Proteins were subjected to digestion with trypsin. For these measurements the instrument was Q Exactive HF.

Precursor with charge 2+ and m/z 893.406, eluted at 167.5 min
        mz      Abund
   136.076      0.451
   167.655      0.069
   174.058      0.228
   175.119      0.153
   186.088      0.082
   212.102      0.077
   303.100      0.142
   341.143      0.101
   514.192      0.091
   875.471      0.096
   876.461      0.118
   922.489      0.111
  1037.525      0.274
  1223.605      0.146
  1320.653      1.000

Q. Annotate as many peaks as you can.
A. 136.08 is immonium Y; 174.06 is b1; 175.12 is y1; 303.10 is b2; 514.19 is internal PWDD; 922.49 is y8; 1037.53 is y9; 1223.61 is y10; 1320.65 is y11

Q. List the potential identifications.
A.
#1 [Acetyl]-MEYPWDDLTLAFSR (confidence 90%)

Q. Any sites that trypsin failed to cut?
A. Zero.

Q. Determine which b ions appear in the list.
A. b1 and b2.

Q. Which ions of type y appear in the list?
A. y1, y8, y9, y10 and y11.